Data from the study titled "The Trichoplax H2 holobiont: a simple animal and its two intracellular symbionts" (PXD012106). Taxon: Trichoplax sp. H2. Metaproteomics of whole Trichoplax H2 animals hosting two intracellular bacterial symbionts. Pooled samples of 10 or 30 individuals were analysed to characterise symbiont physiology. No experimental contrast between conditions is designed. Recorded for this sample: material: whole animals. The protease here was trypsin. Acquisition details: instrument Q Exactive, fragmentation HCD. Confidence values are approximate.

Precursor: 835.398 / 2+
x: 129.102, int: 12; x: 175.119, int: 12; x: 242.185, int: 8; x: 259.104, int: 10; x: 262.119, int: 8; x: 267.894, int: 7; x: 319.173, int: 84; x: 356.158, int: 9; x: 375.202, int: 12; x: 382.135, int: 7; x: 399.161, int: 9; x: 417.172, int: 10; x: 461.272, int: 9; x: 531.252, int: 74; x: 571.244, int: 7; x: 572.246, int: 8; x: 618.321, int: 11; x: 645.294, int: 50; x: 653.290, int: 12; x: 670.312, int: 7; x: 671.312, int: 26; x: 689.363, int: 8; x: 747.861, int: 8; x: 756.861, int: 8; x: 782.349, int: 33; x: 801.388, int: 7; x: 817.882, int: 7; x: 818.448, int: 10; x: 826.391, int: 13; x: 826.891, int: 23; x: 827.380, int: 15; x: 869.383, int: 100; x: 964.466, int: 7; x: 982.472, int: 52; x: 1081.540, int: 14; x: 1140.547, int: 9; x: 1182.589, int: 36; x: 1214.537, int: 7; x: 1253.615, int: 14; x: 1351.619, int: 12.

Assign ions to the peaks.
m/z 175.12: y1
m/z 259.10: internal SGN
m/z 319.17: y3
m/z 399.16: b5-H2O
m/z 417.17: b5
m/z 531.25: y5
m/z 571.24: b7-H2O
m/z 645.29: y6
m/z 670.31: b8-H2O
m/z 747.86: y15-NH3++
m/z 782.35: y7
m/z 826.39: p-H2O++
m/z 826.89: p-NH3++
m/z 869.38: y8
m/z 964.47: y9-H2O
m/z 982.47: y9
m/z 1081.54: y10
m/z 1182.59: y11
m/z 1253.62: y12
m/z 1351.62: b14

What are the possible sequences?
ASGNSATVISHNPDSGR 99%

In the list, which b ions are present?
b5 and b14.

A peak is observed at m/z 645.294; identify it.
The ion observed at m/z 645.294 is y6. It represents the last 6 residues (NPDSGR), charge 1+.

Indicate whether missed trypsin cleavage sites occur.
Missed cleavages: none.

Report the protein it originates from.
Large ribosomal subunit protein uL2 (TRIADDRAFT_36990, B3RM23, Trichoplax adhaerens), residues 129 to 145.